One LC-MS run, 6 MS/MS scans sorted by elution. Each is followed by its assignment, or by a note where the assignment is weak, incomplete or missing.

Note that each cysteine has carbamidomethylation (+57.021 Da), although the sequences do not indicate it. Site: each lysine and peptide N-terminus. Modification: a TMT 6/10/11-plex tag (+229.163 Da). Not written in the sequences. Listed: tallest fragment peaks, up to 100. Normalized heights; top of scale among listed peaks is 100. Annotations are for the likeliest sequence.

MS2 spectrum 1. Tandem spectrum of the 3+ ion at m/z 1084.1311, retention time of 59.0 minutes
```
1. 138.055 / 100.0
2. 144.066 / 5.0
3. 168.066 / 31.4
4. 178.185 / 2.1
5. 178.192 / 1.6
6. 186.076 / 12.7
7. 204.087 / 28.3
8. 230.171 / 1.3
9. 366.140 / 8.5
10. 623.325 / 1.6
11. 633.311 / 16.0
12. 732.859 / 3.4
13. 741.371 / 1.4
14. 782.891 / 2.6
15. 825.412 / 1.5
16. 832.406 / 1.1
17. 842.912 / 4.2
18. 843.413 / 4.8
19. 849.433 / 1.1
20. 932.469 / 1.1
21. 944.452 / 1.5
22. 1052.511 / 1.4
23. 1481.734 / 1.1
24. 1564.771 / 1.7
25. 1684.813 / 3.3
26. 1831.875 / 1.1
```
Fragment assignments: none
Best hit: unknown

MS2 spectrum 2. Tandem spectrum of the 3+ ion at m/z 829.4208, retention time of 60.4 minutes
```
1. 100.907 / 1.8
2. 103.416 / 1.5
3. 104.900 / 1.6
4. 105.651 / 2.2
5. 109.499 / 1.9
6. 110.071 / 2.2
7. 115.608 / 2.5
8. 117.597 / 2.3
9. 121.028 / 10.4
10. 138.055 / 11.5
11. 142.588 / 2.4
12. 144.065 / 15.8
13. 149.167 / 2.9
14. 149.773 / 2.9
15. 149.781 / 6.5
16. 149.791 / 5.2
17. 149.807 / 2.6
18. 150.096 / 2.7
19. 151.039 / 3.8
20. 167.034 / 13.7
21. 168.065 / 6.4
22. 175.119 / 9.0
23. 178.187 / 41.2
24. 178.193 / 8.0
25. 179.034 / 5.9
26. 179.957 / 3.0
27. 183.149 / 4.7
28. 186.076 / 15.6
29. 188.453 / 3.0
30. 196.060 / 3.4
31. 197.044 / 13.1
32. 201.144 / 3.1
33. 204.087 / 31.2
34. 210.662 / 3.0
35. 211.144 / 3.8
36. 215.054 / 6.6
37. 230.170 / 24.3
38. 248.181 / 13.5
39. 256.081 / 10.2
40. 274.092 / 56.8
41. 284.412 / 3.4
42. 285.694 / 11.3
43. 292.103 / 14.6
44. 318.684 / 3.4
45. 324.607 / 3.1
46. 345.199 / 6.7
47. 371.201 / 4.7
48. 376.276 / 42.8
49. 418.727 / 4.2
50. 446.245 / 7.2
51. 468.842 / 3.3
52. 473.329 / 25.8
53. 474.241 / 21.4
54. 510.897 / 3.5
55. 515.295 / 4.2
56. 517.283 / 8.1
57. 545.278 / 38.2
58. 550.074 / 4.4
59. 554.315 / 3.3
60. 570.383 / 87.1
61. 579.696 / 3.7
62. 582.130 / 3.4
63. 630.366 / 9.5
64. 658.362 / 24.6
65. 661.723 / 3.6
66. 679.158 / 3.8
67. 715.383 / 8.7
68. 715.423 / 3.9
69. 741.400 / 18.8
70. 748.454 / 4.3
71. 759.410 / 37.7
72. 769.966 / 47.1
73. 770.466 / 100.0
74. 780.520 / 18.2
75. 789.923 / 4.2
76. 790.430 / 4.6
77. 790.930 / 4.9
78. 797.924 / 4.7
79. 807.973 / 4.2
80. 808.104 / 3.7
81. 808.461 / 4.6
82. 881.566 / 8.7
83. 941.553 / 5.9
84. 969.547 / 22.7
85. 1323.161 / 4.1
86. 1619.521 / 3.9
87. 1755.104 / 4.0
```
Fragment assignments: 138.055 is oxonium HexNAc fragment | 144.065 is oxonium HexNAc fragment | 168.065 is oxonium HexNAc-2H2O | 183.149 is internal-PL-CO | 186.076 is oxonium HexNAc-H2O | 204.087 is oxonium HexNAc | 211.144 is internal-PL | 230.170 is intact tag | 274.092 is oxonium NeuAc-H2O | 285.694 is y3^2 | 292.103 is oxonium NeuAc | 345.199 is b1 | 376.276 is y1 | 446.245 is a2 | 473.329 is y2 | 474.241 is b2 | 517.283 is a3 | 545.278 is b3 | 570.383 is y3 | 630.366 is a4 | 658.362 is b4 | 741.400 is b5-H2O | 759.410 is b5 | 769.966 is Y0^2 | 780.520 is y5 | 881.566 is y6 | 941.553 is a7 | 969.547 is b7
Best hit: DEAIT[Glycan:O-HexNAc1Hex1NeuAc2]PLPPK, probability 0.90

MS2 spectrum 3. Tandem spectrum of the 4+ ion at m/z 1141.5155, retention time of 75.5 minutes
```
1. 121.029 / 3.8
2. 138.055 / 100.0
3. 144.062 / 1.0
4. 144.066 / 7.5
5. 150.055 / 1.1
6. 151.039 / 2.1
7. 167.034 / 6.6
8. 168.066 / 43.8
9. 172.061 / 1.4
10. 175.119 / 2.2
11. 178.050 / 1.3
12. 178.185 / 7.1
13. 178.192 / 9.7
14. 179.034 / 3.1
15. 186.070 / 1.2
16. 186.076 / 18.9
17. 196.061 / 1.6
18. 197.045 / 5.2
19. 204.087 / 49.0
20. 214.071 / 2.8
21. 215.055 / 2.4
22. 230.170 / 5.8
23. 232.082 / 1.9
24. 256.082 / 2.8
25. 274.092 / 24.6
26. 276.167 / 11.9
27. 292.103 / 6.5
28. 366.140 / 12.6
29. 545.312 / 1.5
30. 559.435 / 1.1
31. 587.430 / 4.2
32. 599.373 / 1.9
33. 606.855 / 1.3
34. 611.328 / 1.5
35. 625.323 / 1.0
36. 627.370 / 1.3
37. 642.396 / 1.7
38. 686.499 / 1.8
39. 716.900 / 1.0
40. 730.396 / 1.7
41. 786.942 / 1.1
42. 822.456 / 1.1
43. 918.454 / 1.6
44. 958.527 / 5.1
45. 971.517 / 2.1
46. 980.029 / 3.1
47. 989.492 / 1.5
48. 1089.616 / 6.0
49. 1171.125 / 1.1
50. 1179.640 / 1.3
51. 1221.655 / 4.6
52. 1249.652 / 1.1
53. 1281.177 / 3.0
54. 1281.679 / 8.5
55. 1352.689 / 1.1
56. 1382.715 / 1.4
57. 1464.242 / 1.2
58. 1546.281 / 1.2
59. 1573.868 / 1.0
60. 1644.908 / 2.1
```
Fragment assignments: 138.055 is oxonium HexNAc fragment | 144.066 is oxonium HexNAc fragment | 168.066 is oxonium HexNAc-2H2O | 175.119 is y1 | 186.076 is oxonium HexNAc-H2O | 204.087 is oxonium HexNAc | 230.170 is intact tag | 274.092 is oxonium NeuAc-H2O | 276.167 is y2 | 292.103 is oxonium NeuAc | 366.140 is oxonium HexHexNAc | 545.312 is b5^2 | 559.435 is a1 | 587.430 is b1 | 625.323 is b6^2 | 686.499 is b2 | 730.396 is b8^2 | 786.942 is b9^2 | 822.456 is b10^2 | 1089.616 is b5 | 1179.640 is Y0^2 | 1221.655 is a6 | 1249.652 is b6 | 1281.177 is Y1^2 | 1281.679 is Y1^2 isotope | 1382.715 is Y2^2
Best hit: KVCQDCPLLAPLN[Glycan:HexNAc4Hex5NeuAc2]DTR, probability 0.90

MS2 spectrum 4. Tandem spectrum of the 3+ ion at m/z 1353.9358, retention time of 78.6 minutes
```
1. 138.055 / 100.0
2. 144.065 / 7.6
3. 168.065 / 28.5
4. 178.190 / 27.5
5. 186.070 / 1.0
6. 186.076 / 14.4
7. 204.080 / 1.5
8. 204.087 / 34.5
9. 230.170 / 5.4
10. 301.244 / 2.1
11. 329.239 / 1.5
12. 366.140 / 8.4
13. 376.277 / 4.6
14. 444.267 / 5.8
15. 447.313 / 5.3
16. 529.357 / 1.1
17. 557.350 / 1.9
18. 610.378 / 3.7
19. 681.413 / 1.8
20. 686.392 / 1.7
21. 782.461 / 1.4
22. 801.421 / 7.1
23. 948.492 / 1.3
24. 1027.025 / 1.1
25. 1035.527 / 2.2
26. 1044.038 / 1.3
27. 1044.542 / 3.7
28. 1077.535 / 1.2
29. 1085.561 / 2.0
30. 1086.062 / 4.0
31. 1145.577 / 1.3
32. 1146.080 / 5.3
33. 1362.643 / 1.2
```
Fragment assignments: 138.055 is oxonium HexNAc fragment | 144.065 is oxonium HexNAc fragment | 168.065 is oxonium HexNAc-2H2O | 186.076 is oxonium HexNAc-H2O | 204.087 is oxonium HexNAc | 230.170 is intact tag | 301.244 is a1 | 329.239 is b1 | 366.140 is oxonium HexHexNAc | 376.277 is y1 | 444.267 is b2 | 447.313 is y2 | 529.357 is a3 | 557.350 is b3 | 610.378 is y3 | 681.413 is y4 | 686.392 is b4 | 782.461 is y5 | 801.421 is b5 | 948.492 is b6 | 1044.038 is Y0^2 | 1077.535 is b7 | 1145.577 is Y1^2
Best hit: VDLEDFENNTAYAK, glycosylated (about 1972 Da of glycan, composition uncertain), taking the precursor as the M+1 isotope peak, probability 0.90

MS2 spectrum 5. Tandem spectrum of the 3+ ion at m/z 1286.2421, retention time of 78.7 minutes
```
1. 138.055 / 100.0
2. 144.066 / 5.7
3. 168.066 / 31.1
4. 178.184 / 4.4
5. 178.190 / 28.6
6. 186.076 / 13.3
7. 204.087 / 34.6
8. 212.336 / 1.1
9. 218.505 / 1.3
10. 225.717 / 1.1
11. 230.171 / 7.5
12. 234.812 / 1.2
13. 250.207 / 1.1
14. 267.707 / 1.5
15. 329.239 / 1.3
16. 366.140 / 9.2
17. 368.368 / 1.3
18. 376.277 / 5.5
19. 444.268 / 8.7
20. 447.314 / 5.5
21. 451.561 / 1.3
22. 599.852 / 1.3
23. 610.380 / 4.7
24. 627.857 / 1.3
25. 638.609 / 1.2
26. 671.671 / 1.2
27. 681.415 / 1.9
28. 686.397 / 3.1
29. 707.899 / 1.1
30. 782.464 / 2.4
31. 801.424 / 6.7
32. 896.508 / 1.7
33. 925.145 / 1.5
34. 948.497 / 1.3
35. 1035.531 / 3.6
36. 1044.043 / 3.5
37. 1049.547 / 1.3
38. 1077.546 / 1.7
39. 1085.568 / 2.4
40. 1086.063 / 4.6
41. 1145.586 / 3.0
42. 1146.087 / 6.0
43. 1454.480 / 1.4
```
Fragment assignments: 138.055 is oxonium HexNAc fragment | 144.066 is oxonium HexNAc fragment | 168.066 is oxonium HexNAc-2H2O | 186.076 is oxonium HexNAc-H2O | 204.087 is oxonium HexNAc | 230.171 is intact tag | 329.239 is b1 | 366.140 is oxonium HexHexNAc | 376.277 is y1 | 444.268 is b2 | 447.314 is y2 | 610.380 is y3 | 681.415 is y4 | 686.397 is b4 | 782.464 is y5 | 801.424 is b5 | 896.508 is y6 | 948.497 is b6 | 1044.043 is Y0^2 | 1049.547 is a7 | 1077.546 is b7 | 1145.586 is Y1^2 | 1146.087 is Y1^2 isotope
Best hit: VDLEDFENNTAYAK with an N-glycan of about 1769 Da, composition not settled, taking the precursor as the M+1 isotope peak, probability 0.90

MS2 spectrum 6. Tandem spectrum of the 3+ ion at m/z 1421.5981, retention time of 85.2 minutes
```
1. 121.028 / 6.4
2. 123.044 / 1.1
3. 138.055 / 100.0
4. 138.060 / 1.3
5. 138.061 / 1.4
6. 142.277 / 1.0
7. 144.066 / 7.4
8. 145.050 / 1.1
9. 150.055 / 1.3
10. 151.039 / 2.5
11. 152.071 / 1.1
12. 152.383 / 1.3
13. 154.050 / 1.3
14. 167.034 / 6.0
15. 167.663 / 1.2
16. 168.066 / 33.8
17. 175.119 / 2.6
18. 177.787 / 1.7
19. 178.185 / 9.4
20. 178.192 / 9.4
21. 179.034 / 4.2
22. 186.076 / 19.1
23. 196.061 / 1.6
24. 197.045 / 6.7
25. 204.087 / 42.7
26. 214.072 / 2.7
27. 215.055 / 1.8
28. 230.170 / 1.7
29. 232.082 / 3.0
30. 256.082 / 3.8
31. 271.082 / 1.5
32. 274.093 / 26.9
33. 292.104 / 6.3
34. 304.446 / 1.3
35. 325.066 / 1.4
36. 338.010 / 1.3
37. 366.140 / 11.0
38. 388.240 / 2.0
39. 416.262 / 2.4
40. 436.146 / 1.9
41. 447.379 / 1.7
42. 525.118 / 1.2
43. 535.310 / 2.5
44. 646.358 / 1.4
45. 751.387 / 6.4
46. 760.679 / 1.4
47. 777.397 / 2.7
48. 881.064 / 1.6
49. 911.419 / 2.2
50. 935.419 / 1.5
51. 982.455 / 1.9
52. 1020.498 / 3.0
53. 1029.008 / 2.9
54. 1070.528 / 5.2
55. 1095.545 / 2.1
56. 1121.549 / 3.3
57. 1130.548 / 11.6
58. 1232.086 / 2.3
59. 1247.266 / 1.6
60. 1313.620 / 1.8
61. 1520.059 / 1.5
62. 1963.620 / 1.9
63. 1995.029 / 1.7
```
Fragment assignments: 138.055 is oxonium HexNAc fragment | 144.066 is oxonium HexNAc fragment | 168.066 is oxonium HexNAc-2H2O | 175.119 is y1 | 186.076 is oxonium HexNAc-H2O | 204.087 is oxonium HexNAc | 230.170 is intact tag | 274.093 is oxonium NeuAc-H2O | 292.104 is oxonium NeuAc | 366.140 is oxonium HexHexNAc | 388.240 is b2 | 416.262 is y3 | 535.310 is b3 | 646.358 is y5 | 751.387 is b5 | 777.397 is y6 | 911.419 is b6 | 982.455 is b7 | 1029.008 is Y0^2 | 1095.545 is b8 | 1130.548 is Y1^2 | 1232.086 is Y2^2
Best hit: GTFTDCALAN[Glycan:HexNAc4Hex5NeuAc2]MTEQIR at M+1, probability 0.90

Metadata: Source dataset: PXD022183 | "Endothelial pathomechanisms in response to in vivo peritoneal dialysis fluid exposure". Species sampled: Homo sapiens. Protease for the digest: trypsin. Spectra were recorded on Q Exactive using HCD fragmentation.